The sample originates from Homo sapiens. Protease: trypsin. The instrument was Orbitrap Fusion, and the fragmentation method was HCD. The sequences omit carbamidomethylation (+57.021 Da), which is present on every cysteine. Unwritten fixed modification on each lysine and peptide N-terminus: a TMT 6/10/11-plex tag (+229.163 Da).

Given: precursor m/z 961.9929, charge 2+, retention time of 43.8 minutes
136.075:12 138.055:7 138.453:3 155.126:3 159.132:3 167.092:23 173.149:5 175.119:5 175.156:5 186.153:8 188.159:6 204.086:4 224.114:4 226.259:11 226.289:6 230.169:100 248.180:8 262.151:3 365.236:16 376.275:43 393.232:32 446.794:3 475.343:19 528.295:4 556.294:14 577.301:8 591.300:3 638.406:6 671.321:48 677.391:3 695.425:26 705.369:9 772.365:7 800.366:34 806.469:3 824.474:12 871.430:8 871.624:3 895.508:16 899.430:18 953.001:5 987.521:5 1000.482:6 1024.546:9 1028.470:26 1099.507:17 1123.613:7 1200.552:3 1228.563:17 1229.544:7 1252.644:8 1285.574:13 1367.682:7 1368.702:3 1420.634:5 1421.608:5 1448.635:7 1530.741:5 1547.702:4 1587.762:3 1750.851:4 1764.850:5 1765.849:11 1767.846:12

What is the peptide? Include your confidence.
YYDEVEAEGYVK [confident]

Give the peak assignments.
230.17 = tag ion, 671.32 = b3, 376.28 = y1, 800.37 = b4, 393.23 = b1, 1028.47 = b6, 695.43 = y4, 475.34 = y2, 899.43 = b5, 1228.56 = b8, 1099.51 = b7, 895.51 = y6, 365.24 = a1, 556.29 = b2, 1285.57 = b9, 136.08 = immonium Y, 824.47 = y5, 1024.55 = y7, 1252.64 = y9, 871.43 = a5, 1367.68 = y10, 1448.64 = b10, 1123.61 = y8, 772.37 = a4, 638.41 = y3, 1000.48 = a6, 1420.63 = a10, 1530.74 = y11, 1547.70 = b11, 528.30 = a2, 1200.55 = a8

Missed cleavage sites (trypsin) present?
Zero.

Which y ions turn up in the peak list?
y1, y2, y3, y4, y5, y6, y7, y8, y9, y10 and y11.

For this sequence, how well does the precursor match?
The error is -0.1 ppm, given a calculated m/z of 961.9930.